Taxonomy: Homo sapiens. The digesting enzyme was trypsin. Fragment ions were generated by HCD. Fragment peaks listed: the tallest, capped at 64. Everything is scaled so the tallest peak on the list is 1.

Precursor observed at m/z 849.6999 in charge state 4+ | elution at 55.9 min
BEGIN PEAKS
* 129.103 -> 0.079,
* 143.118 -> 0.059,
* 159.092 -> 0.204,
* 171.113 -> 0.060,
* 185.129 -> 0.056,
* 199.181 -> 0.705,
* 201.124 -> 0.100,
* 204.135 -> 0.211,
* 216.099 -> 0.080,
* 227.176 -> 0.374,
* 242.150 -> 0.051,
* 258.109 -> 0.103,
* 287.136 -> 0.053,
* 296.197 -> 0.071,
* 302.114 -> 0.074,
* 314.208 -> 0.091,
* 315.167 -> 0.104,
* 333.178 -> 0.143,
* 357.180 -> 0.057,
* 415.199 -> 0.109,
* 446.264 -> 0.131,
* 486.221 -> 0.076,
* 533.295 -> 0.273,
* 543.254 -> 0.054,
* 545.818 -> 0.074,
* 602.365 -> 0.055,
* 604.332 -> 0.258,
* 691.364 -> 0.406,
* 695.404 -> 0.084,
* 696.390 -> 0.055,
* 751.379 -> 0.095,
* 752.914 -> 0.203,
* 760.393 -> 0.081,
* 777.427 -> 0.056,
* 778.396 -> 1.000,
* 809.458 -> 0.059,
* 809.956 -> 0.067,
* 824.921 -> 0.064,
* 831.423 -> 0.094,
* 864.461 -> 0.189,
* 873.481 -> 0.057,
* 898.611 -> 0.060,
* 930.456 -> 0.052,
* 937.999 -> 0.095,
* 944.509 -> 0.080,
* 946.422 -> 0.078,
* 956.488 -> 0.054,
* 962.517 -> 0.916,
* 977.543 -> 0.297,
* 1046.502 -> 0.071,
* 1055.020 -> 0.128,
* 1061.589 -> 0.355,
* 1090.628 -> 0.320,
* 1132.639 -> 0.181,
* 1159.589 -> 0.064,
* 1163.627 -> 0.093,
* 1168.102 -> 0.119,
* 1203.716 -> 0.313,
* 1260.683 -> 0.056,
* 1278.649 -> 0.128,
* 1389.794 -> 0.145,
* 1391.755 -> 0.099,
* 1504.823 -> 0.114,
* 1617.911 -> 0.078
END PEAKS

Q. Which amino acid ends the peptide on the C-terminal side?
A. It is lysine (K).

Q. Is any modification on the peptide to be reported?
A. Negative.

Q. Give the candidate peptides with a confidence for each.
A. {"IISLADNHILLWDLQESSSQAVLASSASLEGK": "high, 99%"}

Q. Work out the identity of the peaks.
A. 204.135 y2; 333.178 y3; 446.264 y4; 533.295 y5; 604.332 y6; 691.364 y7; 778.396 y8; 962.517 y10; 1061.589 y11; 1260.683 y13; 227.176 b2; 314.208 b3; 864.461 b8; 977.543 b9; 1090.628 b10; 545.818 b10 2+; 1203.716 b11; 602.365 b11 2+; 1389.794 b12; 695.404 b12 2+; 1504.823 b13; 752.914 b13 2+; 1617.911 b14; 809.458 b14 2+; 873.481 b15 2+; 937.999 b16 2+; 1168.102 b21 2+; 129.103 y1-H2O; 315.167 y3-H2O; 760.393 y8-H2O; 831.423 y9-H2O; 944.509 y10-H2O; 296.197 b3-H2O; 1159.589 b21-NH3 2+; 199.181 a2; 143.118 AV-CO internal; 171.113 AV internal; 185.129 LA internal; 201.124 IS internal; 216.099 SQ internal; 242.150 LQ internal; 258.109 QE internal; 287.136 SQA internal; 302.114 WD internal; 357.180 DLQ internal; 415.199 LWD internal; 486.221 DLQE internal; 543.254 WDLQ internal; 159.092 W immonium; 809.956 b14 2+ isotope

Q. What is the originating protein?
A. EARP and GARP complex-interacting protein 1 (EIPR1, Q53HC9), residues 151 to 182.

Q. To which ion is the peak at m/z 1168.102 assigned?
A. The annotation at m/z 1168.102 is b21 2+, which stands for the first 21 residues (IISLADNHILLWDLQESSSQA), charge 2+.

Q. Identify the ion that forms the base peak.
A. Peak at m/z 778.396, assigned y8: the last 8 residues (SSASLEGK), charge 1+.

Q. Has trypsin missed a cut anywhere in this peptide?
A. Count: 0.